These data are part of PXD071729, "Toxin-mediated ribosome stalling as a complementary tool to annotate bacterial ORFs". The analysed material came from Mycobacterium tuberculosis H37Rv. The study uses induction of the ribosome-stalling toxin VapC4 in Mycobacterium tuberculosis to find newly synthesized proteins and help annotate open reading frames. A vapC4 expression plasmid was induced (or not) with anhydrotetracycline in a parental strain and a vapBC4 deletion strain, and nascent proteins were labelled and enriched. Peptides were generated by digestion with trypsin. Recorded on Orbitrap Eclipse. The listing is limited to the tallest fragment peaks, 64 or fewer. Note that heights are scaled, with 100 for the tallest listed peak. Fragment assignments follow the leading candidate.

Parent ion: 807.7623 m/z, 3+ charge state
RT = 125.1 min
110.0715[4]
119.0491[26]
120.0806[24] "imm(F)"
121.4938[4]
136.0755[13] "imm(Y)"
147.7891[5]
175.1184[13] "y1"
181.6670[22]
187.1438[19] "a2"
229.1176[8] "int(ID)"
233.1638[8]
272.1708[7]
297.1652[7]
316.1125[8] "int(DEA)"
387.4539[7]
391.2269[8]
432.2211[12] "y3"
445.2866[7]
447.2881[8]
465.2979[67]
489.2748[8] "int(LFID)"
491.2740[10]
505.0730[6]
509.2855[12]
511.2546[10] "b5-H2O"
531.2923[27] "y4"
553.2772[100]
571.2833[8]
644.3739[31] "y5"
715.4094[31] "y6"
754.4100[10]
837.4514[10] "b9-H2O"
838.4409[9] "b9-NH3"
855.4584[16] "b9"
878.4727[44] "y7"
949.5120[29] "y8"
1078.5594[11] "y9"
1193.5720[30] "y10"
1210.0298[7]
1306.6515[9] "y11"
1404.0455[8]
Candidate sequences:
  TIDQALGGVLFIDEAYALVQER 99%
PTMs: none
Chemical formula: C109H173N27O35
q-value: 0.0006
Source protein: ESX-1 secretion system protein EccA1 (eccA1, P9WPH9)
Location: 385-406
Organism: Mycobacterium tuberculosis
Residues the ladder does not order: T1-V9, L10-F11, Q20-E21